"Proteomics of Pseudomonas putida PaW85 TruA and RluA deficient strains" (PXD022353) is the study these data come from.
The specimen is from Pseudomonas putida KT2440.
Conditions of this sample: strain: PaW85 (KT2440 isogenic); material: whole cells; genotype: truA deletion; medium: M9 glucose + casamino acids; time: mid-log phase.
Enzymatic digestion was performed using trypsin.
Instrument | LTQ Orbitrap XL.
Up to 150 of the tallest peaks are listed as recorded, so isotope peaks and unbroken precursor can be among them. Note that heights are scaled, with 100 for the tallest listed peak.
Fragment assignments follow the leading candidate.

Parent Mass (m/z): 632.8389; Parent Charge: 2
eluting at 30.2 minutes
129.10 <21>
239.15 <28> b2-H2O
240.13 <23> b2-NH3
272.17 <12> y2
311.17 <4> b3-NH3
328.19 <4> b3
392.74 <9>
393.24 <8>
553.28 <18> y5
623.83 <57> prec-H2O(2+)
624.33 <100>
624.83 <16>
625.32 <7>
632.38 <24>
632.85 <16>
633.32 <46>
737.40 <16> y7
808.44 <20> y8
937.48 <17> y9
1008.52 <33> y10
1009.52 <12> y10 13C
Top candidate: QKAEALAGSHPR (99%)
Modified residues: none
Intensity explained: 50%
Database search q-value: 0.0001
From protein: 7-methyl-GTP pyrophosphatase (maf-2, Q88LM1)
Location: 51-62
Taxon: Pseudomonas putida
Residues the ladder does not order: Q1-K2, L6-A7, G8-H10, P11-R12